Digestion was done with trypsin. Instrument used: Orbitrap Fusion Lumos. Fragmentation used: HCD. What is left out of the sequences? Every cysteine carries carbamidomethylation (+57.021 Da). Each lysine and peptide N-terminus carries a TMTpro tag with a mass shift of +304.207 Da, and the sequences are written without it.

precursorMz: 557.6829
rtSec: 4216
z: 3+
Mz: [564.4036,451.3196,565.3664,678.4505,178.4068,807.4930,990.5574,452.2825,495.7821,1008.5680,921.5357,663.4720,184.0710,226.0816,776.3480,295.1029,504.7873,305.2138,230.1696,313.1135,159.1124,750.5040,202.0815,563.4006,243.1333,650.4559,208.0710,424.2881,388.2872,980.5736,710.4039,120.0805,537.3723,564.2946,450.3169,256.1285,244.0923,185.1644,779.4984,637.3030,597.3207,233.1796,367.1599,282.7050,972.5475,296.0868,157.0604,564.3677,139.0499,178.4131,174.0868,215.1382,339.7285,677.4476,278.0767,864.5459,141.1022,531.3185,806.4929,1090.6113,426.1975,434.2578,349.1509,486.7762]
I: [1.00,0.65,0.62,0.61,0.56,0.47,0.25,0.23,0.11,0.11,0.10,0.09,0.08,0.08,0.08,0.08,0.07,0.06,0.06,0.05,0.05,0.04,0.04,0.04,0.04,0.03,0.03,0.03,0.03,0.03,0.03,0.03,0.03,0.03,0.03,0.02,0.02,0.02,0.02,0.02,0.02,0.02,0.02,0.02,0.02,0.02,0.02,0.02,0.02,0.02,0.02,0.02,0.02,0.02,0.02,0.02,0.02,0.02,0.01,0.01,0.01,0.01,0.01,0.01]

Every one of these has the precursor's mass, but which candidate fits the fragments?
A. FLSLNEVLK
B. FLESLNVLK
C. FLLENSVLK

Select C (FLLENSVLK). Ion types: b and y; matched: 7 for A, 7 for B and 12 for C.

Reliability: 99%
Peak annotations:
- y1, 451.32
- y2, 564.40
- y2^2, 282.71
- y3, 663.47
- y4, 750.50
- y5, 864.55
- b1, 452.28
- b2, 565.37
- b3, 678.45
- b4, 807.49
- b5, 921.54
- b6, 1008.57
- b6-H2O, 990.56
- b7-NH3, 1090.61
- a1, 424.29
- a2, 537.37
- a3, 650.46
- a4, 779.50
- a6, 980.57
- NS-CO internal, 174.09
- NS-H2O internal, 184.07
- NS internal, 202.08
- LE-CO internal, 215.14
- EN-H2O internal, 226.08
- LE internal, 243.13
- EN internal, 244.09
- imm. F, 120.08
- intact tag, 305.21